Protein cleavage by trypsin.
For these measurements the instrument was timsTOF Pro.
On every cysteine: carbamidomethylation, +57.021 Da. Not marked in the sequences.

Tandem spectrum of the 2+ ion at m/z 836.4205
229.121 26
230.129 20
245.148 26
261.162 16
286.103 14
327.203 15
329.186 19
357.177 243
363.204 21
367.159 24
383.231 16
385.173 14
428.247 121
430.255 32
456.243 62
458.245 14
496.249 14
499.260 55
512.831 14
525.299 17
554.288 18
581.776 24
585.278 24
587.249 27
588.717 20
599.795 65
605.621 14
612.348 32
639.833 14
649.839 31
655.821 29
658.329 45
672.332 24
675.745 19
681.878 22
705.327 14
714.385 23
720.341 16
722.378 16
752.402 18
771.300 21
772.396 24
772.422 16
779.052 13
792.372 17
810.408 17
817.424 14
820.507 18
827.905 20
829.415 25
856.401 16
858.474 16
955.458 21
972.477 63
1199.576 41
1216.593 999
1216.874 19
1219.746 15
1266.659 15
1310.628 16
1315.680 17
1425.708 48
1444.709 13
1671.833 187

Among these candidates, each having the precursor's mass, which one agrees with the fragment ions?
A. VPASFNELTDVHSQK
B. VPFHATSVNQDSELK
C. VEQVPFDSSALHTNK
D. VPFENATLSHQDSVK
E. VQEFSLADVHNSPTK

C, which is VEQVPFDSSALHTNK. Matches among the b and y ions: 3 for A, 0 for B, 12 for C, 1 for D and 4 for E.

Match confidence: very strong, 99%
Peak annotations:
499.260: y(4)
612.348: y(5)
972.477: y(9)
1216.593: y(11)
1315.680: y(12)
658.329: y(12)(2+)
722.378: y(13)(2+)
229.121: b(2)
357.177: b(3)
456.243: b(4)
1310.628: b(12)
655.821: b(12)(2+)
752.402: y(7)-H2O
955.458: y(9)-NH3
1199.576: y(11)-NH3
599.795: y(11)-H2O(2+)
1425.708: y(13)-H2O
329.186: a(3)
428.247: a(4)
827.905: prec-NH3(2+)
1671.833: prec